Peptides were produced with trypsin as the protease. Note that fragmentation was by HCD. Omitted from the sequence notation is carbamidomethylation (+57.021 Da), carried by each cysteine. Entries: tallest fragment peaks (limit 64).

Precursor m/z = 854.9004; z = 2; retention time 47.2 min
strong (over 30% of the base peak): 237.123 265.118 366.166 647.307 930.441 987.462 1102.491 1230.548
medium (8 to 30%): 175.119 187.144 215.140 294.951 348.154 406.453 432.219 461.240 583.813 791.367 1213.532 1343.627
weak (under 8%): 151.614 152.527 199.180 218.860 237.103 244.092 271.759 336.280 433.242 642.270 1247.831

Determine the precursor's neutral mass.
Using (m/z − 1.00728) × 2, the mass is 1707.786 Da.

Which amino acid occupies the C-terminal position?
The residue is arginine (R).

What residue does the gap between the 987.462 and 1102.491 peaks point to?
Between the peaks lies a gap of 115.029, matching aspartate (D), for which the residue mass is 115.027.

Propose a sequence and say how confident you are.
- TYTLQDGPWSQQER: 99%

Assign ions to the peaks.
987.462  y8
1102.491  y9
237.123  a2
1230.548  y10
647.307  y5
265.118  b2
930.441  y7
366.166  b3
348.154  b3-H2O
1213.532  y10-NH3
1343.627  y11
187.144  int. TL-CO
461.240  b4-H2O
215.140  int. TL
432.219  y3
175.119  y1
244.092  int. QD

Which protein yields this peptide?
ATP-binding cassette sub-family C member 11 (ABCC11, Q96J66), residues 35 to 48.

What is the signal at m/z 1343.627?
The annotation at m/z 1343.627 is y11, which stands for the last 11 residues (LQDGPWSQQER), charge 1+.

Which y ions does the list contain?
y1, y3, y5, y7, y8, y9, y10 and y11.